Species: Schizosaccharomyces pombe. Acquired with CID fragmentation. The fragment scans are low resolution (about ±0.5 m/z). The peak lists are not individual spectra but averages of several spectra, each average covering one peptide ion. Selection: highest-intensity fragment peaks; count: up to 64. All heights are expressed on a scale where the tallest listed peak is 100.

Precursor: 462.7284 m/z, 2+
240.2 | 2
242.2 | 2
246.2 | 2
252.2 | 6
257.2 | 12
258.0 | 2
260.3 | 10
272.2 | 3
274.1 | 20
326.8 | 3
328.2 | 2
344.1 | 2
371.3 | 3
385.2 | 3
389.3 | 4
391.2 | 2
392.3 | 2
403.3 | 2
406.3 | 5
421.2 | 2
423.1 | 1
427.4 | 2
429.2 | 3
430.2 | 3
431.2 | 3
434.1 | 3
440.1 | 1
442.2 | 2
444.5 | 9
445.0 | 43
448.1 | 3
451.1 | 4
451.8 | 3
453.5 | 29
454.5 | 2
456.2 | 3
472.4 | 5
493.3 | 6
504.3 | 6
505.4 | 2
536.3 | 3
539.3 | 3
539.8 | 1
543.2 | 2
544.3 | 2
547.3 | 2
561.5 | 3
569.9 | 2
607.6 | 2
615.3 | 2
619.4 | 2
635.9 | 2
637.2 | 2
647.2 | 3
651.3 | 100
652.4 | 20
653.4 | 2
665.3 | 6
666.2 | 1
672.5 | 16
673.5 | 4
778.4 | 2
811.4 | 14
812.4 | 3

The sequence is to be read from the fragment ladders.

The uncharged mass of the precursor at m/z 462.7284 (2+) is 923.442 Da.

Reading from the C-terminal end, the y series starts at water plus a proton (19.018):
y2 260.3: +241.3 = possibly K/Q + L/I
y3 389.3: +129.0 = E
y4 504.3: +115.0 = D
y5 651.3: +147.0 = F
y(n) 811.4: +160.1 = possibly C + G
From the final y ion to the whole peptide (MH+): 113.0 = L/I

Series: b; read from: N-terminus; start: a proton (1.007):
b2 274.1: +273.1 = possibly S + W
b4 536.3: +262.2 = possibly D + F, or D + M(+15.99), or M + M, or V + Y
b5 665.3: +129.0 = E
b6 778.4: +113.1 = L/I
From the last b ion up to MH+ less water: 128.0 = K/Q

These singly charged ions give only part of the sequence: L{160.1}FDEL(K/Q). L stands for leucine or isoleucine, which have the same mass.

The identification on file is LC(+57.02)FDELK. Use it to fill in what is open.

160.1: C(+57.02), 160.031 by calculation
Whole peptide: calculated 923.442 Da, measured 923.442.

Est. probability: 99%
Annotated peaks: y5 at 651.3, y5 13C at 652.4, b2 at 274.1, y6 at 811.4, y2 at 260.3, b5 at 665.3, y4 at 504.3, y3 at 389.3, y3-H2O at 371.3, y6 13C at 812.4, b4 at 536.3, b5-H2O at 647.2, a2 at 246.2, b6 at 778.4, b3-H2O at 403.3, y4 13C at 505.4, b5 13C at 666.2